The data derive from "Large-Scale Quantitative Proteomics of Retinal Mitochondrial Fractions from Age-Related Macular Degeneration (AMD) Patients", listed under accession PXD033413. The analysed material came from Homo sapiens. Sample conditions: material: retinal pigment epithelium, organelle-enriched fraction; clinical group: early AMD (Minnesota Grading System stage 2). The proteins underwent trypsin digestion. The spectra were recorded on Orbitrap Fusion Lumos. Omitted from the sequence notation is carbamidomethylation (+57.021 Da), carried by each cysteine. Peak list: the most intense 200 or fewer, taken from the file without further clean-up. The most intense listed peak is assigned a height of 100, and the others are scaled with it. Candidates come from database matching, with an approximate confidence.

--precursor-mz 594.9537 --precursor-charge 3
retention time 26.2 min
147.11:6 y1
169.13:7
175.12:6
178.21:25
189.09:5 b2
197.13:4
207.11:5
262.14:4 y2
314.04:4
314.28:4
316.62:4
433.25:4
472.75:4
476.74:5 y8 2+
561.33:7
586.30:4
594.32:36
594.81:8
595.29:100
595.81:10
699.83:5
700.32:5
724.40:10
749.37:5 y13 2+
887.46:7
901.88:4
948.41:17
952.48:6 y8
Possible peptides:
- STPVTSEEPHTNIQDK - 90%
Modified residues: none
Molecular formula: C74H119N21O30
Monoisotopic mass: 1781.8432 Da
Precursor error: -2.2 ppm
Matched intensity: 10%
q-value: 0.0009
Species: Homo sapiens
Precursor neutral mass: 1781.839 Da